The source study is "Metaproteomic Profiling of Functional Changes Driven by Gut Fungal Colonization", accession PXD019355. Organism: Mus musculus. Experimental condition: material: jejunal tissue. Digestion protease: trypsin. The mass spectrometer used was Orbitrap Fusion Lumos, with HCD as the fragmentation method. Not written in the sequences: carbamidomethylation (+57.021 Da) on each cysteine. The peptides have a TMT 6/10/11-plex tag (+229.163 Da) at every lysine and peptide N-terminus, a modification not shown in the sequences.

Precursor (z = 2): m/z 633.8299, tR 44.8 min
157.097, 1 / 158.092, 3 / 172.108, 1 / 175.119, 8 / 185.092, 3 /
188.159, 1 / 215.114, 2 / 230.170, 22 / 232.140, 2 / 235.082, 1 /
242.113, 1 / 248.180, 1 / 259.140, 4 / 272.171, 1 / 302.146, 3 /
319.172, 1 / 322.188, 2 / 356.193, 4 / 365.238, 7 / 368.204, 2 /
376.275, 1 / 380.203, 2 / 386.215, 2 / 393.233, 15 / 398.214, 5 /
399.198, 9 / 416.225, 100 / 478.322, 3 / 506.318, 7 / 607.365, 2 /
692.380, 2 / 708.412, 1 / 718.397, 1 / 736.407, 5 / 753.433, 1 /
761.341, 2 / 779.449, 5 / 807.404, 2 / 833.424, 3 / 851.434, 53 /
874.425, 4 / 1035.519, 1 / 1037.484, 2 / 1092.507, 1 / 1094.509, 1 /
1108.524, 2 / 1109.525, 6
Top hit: YLETDPSGR (prob. 98%)
Modified residues: only the fixed ones | Molecular formula: C52[13C]4H88N13[15N]O19 | Calculated mass: 1265.6455 Da | Protein's organism: Mus musculus | Residues the ladder does not order: E3-T4
Annotated peaks:
  416.225 y4
  851.434 b5
  230.170 tag ion
  393.233 b1
  399.198 y4-NH3
  175.119 y1
  506.318 b2
  365.238 a1
  736.407 b4
  398.214 y4-H2O
  874.425 y8
  302.146 y3-NH3
  158.092 y1-NH3
  478.322 a2
  185.092 PS internal
  833.424 b5-H2O
  607.365 a3
  215.114 y2-NH3
  232.140 y2
  761.341 y7
  718.397 b4-H2O
  319.172 y3
  242.113 PSG internal
  708.412 a4
  157.097 PS-CO internal
  1035.519 b7